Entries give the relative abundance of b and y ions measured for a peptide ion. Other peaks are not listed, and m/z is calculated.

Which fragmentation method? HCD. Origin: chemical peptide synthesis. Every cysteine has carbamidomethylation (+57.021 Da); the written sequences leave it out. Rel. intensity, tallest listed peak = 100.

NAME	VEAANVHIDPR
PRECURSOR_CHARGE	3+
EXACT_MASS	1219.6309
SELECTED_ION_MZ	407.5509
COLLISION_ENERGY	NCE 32
m/z	intensity	label
175.12	18	y1
229.12	7	b2
272.17	100	y2
300.16	1	b3
319.17	1	y5++
368.71	1	y6++
387.20	1	y3
425.73	1	y7++
461.25	1	y8++
475.24	1	b9++
485.24	1	b5
496.77	1	y9++
500.28	1	y4
561.29	1	y10++
637.34	3	y5
721.36	5	b7
736.41	1	y6
921.49	1	y8
//

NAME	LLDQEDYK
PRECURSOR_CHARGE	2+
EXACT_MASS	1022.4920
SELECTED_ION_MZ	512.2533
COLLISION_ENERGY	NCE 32
m/z	intensity	label
147.11	7	y1
227.18	17	b2
310.18	35	y2
341.66	1	y5++
342.20	3	b3
399.17	1	y6++
425.20	11	y3
455.71	1	y7++
470.26	1	b4
554.25	10	y4
599.30	1	b5
682.30	18	y5
714.33	1	b6
797.33	100	y6
910.42	35	y7
//

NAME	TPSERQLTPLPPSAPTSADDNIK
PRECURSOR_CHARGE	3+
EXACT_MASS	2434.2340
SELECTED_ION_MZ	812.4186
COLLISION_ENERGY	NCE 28
m/z	intensity	label
147.11	2	y1
199.11	1	b2
406.72	2	b7++
457.24	5	b8++
480.74	3	y9++
489.27	1	y4
505.77	7	b9++
562.31	8	b10++
608.30	6	y12++
610.84	6	b11++
656.82	100	y13++
675.33	1	y6
738.40	2	b14++
761.89	2	y15++
762.36	3	y7
812.41	95	y16++
863.41	2	y8
913.47	11	b8
960.46	14	y9
973.99	3	b19++
1031.50	2	y10
1031.51	2	b20++
1118.53	4	y11
1123.61	46	b10
1215.59	16	y12
1312.64	14	y13
//

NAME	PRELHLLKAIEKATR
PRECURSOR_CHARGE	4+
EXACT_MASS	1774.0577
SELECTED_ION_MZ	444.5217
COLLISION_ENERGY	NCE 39
m/z	intensity	label
175.12	100	y1
238.15	6	y4++
254.16	17	b2
276.17	20	y2
317.18	64	b5++
347.20	83	y3
353.55	5	b9+++
359.22	3	y6++
373.72	36	b6++
383.20	28	b3
394.73	7	y7++
427.27	3	y11+++
430.26	15	b7++
458.78	13	y8++
475.30	59	y4
494.31	8	b8++
496.29	35	b4
515.32	9	y9++
529.83	27	b9++
571.87	2	y10++
604.34	40	y5
633.35	47	b5
717.43	13	y6
746.43	10	b6
788.46	31	y7
859.51	11	b7
916.56	7	y8
//

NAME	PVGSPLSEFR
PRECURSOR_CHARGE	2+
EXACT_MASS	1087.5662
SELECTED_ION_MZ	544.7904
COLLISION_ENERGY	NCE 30
m/z	intensity	label
175.12	10	y1
197.13	41	b2
254.15	13	b3
322.19	14	y2
341.18	19	b4
374.70	6	y6++
418.22	3	y7++
748.40	63	y6
835.43	10	y7
892.45	100	y8
991.52	27	y9
//

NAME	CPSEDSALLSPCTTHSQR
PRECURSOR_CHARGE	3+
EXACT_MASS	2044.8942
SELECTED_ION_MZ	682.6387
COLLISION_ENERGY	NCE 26
m/z	intensity	label
175.12	7	y1
258.09	6	b2
345.12	5	b3
390.21	8	y3
474.17	5	b4
493.73	100	y8++
537.24	42	y9++
593.79	6	y10++
650.33	39	y11++
685.85	6	y12++
729.36	21	y13++
729.36	21	y6
747.26	17	b7
786.88	33	y14++
860.35	39	b8
894.91	29	y16++
973.43	20	b9
986.45	49	y8
1073.48	27	y9
//

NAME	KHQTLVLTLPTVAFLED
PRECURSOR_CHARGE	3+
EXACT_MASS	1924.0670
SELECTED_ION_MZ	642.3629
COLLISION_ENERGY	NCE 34
m/z	intensity	label
134.04	100	y1
263.09	50	y2
266.16	5	b2
304.68	6	b5++
354.21	13	b6++
376.17	17	y3
394.22	6	b3
410.76	17	b7++
461.28	30	b8++
495.27	3	b4
517.82	36	b9++
523.24	4	y4
566.35	8	b10++
608.35	52	b5
616.87	46	b11++
666.41	42	b12++
701.92	97	b13++
707.42	35	b6
775.46	31	b14++
820.50	25	b7
832.00	3	b15++
891.45	11	y8
921.55	29	b8
1034.64	51	b9
1232.74	3	b11
//